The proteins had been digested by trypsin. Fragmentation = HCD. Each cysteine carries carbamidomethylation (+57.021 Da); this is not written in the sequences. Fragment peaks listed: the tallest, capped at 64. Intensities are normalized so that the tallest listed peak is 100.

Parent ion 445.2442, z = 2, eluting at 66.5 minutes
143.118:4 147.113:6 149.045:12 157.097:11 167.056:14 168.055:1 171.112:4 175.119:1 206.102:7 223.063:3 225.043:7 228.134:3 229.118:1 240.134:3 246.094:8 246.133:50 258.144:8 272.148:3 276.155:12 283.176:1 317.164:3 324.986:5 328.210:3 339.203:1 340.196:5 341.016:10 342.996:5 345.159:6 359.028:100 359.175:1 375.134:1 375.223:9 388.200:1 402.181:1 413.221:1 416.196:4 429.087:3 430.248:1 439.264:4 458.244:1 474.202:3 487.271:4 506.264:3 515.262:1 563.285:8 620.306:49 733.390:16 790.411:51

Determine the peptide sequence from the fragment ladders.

A precursor at m/z 445.2442 with charge 2+ means a neutral mass of 888.474 Da.

y ladder, read from the C-terminal end, beginning with water plus a proton (19.018):
y1 147.113: +128.095 = K
y2 276.155: +129.042 = E
y3 375.223: +99.068 = V
y4 506.264: +131.041 = M
y5 563.285: +57.021 = G
y6 620.306: +57.021 = G
y7 733.390: +113.084 = L/I
y8 790.411: +57.021 = G
What is left from the last y ion to MH+: 99.07 = V

b ions, from the N-terminus, starting at a proton (1.007):
b ion 157.097: +156.090 = a mass that would fit R, or G + V
b ion 515.262: +358.165 = residues left unassigned
The whole peptide (MH+ - H2O) lies 356.21 above the last b ion, matching residues left unassigned

The matched peptide is VGLGGMVEK, calculated mass 888.474 Da. The mass differences alone cannot distinguish L from I.

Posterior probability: 99%
Explained peaks:
147.113 y(1)+
157.097 b(2)+
228.134 internal GLG
258.144 y(2)-H2O+
276.155 y(2)+
345.159 internal GGMV
359.175 internal LGGM
375.223 y(3)+
487.271 a(6)+
506.264 y(4)+
515.262 b(6)+
563.285 y(5)+
620.306 y(6)+
733.390 y(7)+
790.411 y(8)+